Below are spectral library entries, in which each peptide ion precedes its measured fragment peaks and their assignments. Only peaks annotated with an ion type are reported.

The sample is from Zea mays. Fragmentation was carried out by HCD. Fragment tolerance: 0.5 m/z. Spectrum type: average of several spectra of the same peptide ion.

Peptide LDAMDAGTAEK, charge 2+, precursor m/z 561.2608
(147.1,12) (y1); (201.2,54) (a2); (229.2,100) (b2); (258.2,11) (y2-H2O); (276.2,11) (y2); (300.2,48) (b3); (337.3,20) (y7-H2O^2+); (347.3,18) (y3); (430.3,7) (y4-H2O); (448.3,12) (y4)
(505.4,30) (y5); (506.4,6) (y5 isotope); (576.4,58) (y6); (577.4,12) (y6 isotope); (600.4,6) (b6-NH3); (673.4,8) (y7-H2O); (691.4,97) (y7); (692.4,23) (y7 isotope); (822.5,48) (y8); (823.5,13) (y8 isotope)
(893.5,86) (y9); (894.5,23) (y9 isotope); (1008.5,54) (y10); (1009.5,16) (y10 isotope)
Conf.: near certain

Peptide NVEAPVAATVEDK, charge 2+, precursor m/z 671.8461
(129.1,13) (y1-H2O); (147.1,11) (y1); (186.1,100) (a2); (197.1,14) (b2-NH3); (214.1,50) (b2); (326.1,9) (b3-NH3); (343.1,39) (b3); (373.2,15) (y3-H2O); (465.2,13) (y9^2+); (490.2,12) (y4)
(591.2,15) (y5); (662.4,24) (y6); (733.2,23) (y7); (929.5,71) (y9); (930.4,30) (y9 isotope); (1000.5,28) (y10); (1001.4,10) (y10 isotope); (1129.5,39) (y11); (1130.5,17) (y11 isotope)
Conf.: near certain

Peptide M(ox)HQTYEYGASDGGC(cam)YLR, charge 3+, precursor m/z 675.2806
(136.0,86) (Imm-Y); (175.2,25) (y1); (285.2,17) (b2); (288.2,10) (y2); (413.2,14) (b3); (451.3,16) (y3); (514.1,29) (b8^2+); (611.4,14) (y4); (659.4,13) (b5-H2O); (668.4,25) (y5)
(669.4,9) (y5 isotope); (677.4,11) (b5); (707.6,9) (b13^2+); (725.4,100) (y6); (726.5,31) (y6 isotope); (778.5,9) (b14-H2O^2+); (806.5,48) (y14^2+ or b6); (840.5,53) (y7); (841.5,18) (y7 isotope); (909.5,10) (y8-H2O)
(927.5,67) (y8); (928.5,24) (y8 isotope); (998.5,16) (y9); (1026.5,24) (b8); (1037.5,9) (y10-H2O); (1055.5,25) (y10); (1056.6,12) (y10 isotope)
Conf.: near certain

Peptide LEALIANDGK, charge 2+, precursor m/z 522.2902
(129.1,40) (y1-H2O); (204.1,21) (y2); (243.1,100) (b2); (314.1,59) (b3); (416.1,13) (y4-NH3); (427.2,11) (b4); (504.2,98) (y5); (505.2,16) (y5 isotope); (617.3,66) (y6); (730.4,32) (y7)
(801.4,84) (y8); (802.4,39) (y8 isotope); (930.5,17) (y9)
Conf.: near certain